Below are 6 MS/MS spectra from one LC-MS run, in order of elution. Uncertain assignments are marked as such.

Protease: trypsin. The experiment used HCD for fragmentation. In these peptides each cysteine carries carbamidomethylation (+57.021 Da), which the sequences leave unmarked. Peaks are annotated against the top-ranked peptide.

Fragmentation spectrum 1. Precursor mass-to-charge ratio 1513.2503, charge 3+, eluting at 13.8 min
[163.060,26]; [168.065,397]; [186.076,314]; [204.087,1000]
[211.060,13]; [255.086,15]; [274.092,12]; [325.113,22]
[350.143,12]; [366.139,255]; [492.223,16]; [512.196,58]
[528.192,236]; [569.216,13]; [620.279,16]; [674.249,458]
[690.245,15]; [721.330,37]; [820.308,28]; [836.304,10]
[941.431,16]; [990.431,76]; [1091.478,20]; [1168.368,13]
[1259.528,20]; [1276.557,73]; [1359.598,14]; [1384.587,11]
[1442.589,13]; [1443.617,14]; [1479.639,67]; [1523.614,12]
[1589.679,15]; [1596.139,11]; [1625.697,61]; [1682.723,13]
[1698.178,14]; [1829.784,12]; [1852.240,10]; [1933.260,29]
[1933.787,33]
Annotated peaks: y4 (492.223); y6 (620.279); y7 (721.330); y10 (990.431); y11 (1091.478); ox HexNAc-2H2O (168.065); ox HexNAc-H2O (186.076); ox HexNAc (204.087); ox NeuAc-H2O (274.092); ox HexHexNAc (366.139); ox HexHexNAcFuc (512.196); ox Hex2HexNAc (528.192); Y0 (1276.557); Y1 (1479.639); Y1+Fuc (1625.697); Y2 (1682.723)
Best candidate: NATPGDTGAGCQK with an N-glycan of about 3260 Da, composition not settled, taking the precursor as the M+1 isotope peak
Chance of being right: 0.90
Other candidates: nothing close

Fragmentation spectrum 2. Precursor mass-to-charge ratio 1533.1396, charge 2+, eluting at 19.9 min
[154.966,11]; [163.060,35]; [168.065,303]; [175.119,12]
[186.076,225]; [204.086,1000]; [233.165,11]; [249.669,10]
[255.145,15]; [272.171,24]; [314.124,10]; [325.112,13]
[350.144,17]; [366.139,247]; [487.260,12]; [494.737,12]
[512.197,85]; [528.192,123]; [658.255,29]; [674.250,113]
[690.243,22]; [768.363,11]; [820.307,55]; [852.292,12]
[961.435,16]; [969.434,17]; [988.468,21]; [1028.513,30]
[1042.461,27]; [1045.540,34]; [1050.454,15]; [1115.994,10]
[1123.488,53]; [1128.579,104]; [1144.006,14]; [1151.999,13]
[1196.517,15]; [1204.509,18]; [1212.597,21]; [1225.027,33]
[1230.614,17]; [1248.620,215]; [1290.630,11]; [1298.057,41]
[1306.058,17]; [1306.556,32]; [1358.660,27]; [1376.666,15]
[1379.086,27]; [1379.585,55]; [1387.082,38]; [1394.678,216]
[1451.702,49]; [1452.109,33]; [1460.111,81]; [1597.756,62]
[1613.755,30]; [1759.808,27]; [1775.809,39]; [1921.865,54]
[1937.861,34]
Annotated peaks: y1 (175.119); y2 (272.171); y5 (487.260); y2-NH3 (255.145); y8-NH3 (768.363); a2 (233.165); ox HexNAc-2H2O (168.065); ox HexNAc-H2O (186.076); ox HexNAc (204.086); ox HexHexNAc (366.139); ox HexHexNAcFuc (512.197); ox Hex2HexNAc (528.192); Y5(2+) (969.434); Y0 (1045.540); Y1 (1248.620); Y1+Fuc (1394.678); Y2 (1451.702); Y2+Fuc (1597.756); Y3 (1613.755); Y4 (1775.809); Y5 (1937.861)
Best candidate: FLPSNGSAPR with an N-glycan of about 2020 Da, composition not settled
Chance of being right: 0.90
Other candidates: nothing close

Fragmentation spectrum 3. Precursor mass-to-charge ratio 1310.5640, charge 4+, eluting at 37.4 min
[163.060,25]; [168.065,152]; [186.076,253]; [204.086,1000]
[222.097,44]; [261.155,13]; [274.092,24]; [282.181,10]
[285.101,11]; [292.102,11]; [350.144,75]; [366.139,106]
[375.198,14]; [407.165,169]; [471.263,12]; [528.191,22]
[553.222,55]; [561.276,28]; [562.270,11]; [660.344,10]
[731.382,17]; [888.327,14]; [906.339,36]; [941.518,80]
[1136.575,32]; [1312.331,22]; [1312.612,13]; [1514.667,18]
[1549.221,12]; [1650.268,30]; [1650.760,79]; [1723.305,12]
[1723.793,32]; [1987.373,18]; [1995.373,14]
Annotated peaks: no assignments
Best candidate: unidentified

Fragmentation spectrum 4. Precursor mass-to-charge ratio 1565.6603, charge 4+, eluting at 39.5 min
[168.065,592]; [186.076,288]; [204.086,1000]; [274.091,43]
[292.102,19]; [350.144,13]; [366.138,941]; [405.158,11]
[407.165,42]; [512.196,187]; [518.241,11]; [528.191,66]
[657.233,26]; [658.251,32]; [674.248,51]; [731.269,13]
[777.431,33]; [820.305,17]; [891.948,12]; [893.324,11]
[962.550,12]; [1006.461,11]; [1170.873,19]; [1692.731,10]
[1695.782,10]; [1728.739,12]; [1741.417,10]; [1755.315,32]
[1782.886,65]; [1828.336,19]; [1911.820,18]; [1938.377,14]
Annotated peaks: no assignments
Best candidate: no peptide assigned

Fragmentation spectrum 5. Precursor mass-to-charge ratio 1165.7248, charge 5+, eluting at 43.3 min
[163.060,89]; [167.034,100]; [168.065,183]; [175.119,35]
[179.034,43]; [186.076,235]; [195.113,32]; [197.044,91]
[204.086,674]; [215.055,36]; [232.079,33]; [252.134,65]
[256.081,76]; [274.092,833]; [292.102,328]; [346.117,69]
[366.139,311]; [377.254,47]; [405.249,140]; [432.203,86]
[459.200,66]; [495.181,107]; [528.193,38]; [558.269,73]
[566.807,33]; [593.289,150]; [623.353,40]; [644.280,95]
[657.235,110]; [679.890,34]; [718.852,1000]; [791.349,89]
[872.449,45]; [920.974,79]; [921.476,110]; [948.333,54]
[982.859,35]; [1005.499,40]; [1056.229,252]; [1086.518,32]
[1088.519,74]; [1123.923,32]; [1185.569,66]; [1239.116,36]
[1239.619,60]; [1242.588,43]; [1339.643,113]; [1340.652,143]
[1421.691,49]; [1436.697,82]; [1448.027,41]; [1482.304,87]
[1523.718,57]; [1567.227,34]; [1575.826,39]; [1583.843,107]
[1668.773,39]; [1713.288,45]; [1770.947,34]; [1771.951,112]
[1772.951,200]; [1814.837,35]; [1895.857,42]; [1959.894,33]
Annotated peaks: no assignments
Best candidate: not identified

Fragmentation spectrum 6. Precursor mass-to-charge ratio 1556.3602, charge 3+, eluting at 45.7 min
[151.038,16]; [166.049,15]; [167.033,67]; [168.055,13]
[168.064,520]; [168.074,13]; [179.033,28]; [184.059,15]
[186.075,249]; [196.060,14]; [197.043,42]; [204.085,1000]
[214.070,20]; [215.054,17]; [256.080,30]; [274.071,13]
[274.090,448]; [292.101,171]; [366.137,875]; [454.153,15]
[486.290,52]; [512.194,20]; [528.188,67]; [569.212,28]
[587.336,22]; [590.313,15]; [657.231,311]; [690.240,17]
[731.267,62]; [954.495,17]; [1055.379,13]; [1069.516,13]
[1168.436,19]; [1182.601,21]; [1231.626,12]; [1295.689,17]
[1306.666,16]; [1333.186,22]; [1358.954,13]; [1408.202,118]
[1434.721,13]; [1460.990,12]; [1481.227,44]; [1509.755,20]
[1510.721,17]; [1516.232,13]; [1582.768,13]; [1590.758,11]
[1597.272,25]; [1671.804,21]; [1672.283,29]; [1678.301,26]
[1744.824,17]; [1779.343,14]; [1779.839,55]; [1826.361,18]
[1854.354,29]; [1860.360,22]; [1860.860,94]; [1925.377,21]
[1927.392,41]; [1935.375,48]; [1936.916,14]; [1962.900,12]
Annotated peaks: y5 (590.313); y8 (954.495); y9 (1069.516); y10 (1182.601); y11 (1295.689); ox HexNAc-2H2O (168.064); ox HexNAc-H2O (186.075); ox HexNAc (204.085); ox HexHexNAc (366.137); ox HexHexNAcFuc (512.194); ox Hex2HexNAc (528.188); Y0(2+) (1306.666); Y1(2+) (1408.202); Y1+Fuc(2+) (1481.227); Y2(2+) (1509.755); Y2+Fuc(2+) (1582.768); Y3(2+) (1590.758); Y4(2+) (1671.804)
Best candidate: AFENVTDLQWLILDHNLLENSK plus an N-glycan near 2054 Da; its composition is open, taking the precursor as the M+1 isotope peak
Chance of being right: 0.90
Other candidates: nothing close